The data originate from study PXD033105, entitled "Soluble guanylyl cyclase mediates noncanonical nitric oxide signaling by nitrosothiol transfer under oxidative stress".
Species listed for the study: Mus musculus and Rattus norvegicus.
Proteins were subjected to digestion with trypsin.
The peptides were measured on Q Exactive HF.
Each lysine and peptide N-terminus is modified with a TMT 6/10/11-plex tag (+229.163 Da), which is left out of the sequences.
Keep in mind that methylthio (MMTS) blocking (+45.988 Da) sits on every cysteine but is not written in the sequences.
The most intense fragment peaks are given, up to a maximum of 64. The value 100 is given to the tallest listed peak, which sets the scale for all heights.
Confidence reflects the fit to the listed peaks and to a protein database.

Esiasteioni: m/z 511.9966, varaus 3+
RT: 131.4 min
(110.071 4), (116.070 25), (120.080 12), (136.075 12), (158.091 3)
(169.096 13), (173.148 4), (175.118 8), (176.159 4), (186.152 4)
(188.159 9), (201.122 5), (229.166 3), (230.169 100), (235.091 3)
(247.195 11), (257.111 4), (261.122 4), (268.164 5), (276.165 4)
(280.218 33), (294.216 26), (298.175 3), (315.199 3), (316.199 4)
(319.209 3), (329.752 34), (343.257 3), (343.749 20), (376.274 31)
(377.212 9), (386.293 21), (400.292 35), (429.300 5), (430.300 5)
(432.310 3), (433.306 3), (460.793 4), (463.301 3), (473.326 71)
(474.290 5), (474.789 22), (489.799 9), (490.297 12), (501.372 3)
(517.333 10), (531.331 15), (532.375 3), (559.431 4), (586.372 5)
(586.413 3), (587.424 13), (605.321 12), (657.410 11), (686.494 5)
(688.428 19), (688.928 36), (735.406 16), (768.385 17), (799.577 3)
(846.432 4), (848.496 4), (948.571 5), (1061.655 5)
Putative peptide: KVICIPK
Assignment confidence: 0.99
Modified residues: only the fixed ones; Calculated monoisotopic mass: 1532.9755 Da; Explained intensity: 47%; Bond coverage: 6 of 6; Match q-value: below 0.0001; Measured neutral mass: 1532.968 Da
Marked peaks: whole tag 230.169; y2+ 473.326; b3++ 400.292; y1+ 376.274; b1++ 294.216; b4++ 474.789; b2++ 343.749; y4+ 735.406; b5++ 531.331; b1+ 587.424; b4+ 948.571; b5+ 1061.655; b2+ 686.494; y5+ 848.496; a1+ 559.431; b3+ 799.577; y3+ 586.413